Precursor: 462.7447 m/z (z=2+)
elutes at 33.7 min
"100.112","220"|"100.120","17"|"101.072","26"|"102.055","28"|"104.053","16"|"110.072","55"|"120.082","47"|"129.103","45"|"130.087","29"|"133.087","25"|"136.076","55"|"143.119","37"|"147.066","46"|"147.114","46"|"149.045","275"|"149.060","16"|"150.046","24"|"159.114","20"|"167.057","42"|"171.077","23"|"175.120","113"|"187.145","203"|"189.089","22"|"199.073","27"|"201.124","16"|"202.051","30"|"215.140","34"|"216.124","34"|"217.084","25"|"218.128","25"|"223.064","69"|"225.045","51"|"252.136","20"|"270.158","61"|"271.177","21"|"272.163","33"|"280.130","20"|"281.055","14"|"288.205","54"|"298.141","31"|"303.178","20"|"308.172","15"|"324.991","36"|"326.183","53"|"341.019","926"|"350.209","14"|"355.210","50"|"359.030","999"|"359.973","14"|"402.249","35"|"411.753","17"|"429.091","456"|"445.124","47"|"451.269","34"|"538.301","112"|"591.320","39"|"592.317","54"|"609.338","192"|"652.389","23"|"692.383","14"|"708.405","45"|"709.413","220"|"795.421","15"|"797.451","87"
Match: ESVASYLR - confident
PTMs: none | Backbone bonds with an ion: 6 of 7 | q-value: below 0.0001 | Precursor neutral mass: 923.475 Da | Stretches of unproven order: E1-S2
Ions assigned: {"y1+ +R": 175.120, "y2+ +L": 288.205, "y3+ +Y": 451.269, "y4+ +S": 538.301, "y5+ +A": 609.338, "y6+ +V": 708.405, "b2+ +ES": 217.084, "y2-NH3+": 271.177, "y5-NH3+": 592.317, "b2-H2O+": 199.073, "b3-H2O+": 298.141, "a1+": 102.055, "a2+": 189.089, "Y immonium": 136.076}

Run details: Sample: Saccharomyces cerevisiae. Percoll-gradient purified mitochondria from YPGlyA-grown cells, guanidine lysis, acetone precipitation, tryptic digestion; Evosep One with Orbitrap Exploris 480, DDA positive mode; searches include phosphoadenosine (HKSTY) and phosphorylation variable modifications. Sample conditions: material: mitochondria; genotype: wild type; method: Orbitrap Exploris 480, DDA positive mode. Proteolysis: trypsin. Fragmentation method: HCD.